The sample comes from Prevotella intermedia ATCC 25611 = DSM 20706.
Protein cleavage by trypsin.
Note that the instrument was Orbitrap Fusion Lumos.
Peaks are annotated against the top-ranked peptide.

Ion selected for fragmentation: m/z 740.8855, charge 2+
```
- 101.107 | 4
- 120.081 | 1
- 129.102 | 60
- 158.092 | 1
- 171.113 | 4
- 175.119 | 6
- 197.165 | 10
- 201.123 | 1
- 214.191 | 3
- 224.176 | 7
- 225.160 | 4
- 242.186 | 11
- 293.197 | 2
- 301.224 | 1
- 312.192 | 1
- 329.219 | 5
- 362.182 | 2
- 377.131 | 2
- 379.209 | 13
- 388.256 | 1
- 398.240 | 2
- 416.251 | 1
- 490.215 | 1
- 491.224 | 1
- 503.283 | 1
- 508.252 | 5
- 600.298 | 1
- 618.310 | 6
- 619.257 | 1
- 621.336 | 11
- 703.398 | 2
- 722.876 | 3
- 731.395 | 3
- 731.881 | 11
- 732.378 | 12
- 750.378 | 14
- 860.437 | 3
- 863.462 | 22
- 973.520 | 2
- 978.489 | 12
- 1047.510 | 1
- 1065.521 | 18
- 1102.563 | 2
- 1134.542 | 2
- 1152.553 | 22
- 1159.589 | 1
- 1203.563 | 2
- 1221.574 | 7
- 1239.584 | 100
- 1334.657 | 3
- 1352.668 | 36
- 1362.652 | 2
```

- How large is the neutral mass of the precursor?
  The expression (m/z − 1.00728) × 2 evaluates to 1479.756 Da.

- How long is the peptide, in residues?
  Number of residues: 13.

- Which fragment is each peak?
  y_1 175.119
y_3 379.209
y_4 508.252
y_5 621.336
y_6 750.378
y_7 863.462
y_8 978.489
y_9 1065.521
y_10 1152.553
y_11 1239.584
y_12 1352.668
b_2 242.186
b_3 329.219
b_4 416.251
b_5 503.283
b_6 618.310
b_7 731.395
b_8 860.437
b_9 973.520
b_10 1102.563
b_11 1159.589
y_1-NH3 158.092
y_3-NH3 362.182
y_4-NH3 491.224
y_9-H2O 1047.510
y_10-H2O 1134.542
y_11-H2O 1221.574
y_12-H2O 1334.657
b_2-H2O 224.176
b_2-NH3 225.160
b_3-NH3 312.192
b_4-H2O 398.240
b_6-H2O 600.298
a_1 101.107
a_2 214.191
a_3 301.224
a_4 388.256
a_7 703.398
parent-H2O^2 731.881
parent-NH3^2 732.378
int. LS 201.123
int. SSSD 377.131
immonium F 120.081

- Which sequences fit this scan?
  KLSSSDIEIEGFR
Est. probability: 0.99

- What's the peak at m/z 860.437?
  For m/z 860.437, the assignment is b_8: the first 8 residues (KLSSSDIE), charge 1+.